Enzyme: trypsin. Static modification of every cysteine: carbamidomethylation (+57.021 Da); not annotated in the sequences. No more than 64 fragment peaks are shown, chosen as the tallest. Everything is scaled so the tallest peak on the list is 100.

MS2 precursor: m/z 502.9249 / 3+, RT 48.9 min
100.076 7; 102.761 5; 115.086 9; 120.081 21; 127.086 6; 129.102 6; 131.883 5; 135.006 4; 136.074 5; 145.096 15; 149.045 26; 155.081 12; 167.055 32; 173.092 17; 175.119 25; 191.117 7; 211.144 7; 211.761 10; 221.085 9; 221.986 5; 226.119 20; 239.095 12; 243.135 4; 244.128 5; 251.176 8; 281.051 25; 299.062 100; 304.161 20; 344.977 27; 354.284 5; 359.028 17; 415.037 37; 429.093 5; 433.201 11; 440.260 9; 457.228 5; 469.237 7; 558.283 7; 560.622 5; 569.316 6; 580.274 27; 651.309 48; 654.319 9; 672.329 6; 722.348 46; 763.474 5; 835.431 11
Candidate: ATAATAANLAAFEER
Certainty: secure
Modified residues: none
Formula: C64H103N19O23
Observed mass: 1505.753 Da
Order taken from the database: A1-T2, A4-A7
Ion assignments: 651.31 [y5], 722.35 [y6], 580.27 [y4], 175.12 [y1], 120.08 [Imm-F], 304.16 [y2], 226.12 [b3-H2O], 173.09 [b2], 145.10 [a2], 155.08 [b2-H2O], 835.43 [y7], 433.20 [y3], 654.32 [b8-H2O], 558.28 [b7], 469.24 [b6-H2O], 672.33 [b8], 244.13 [b3]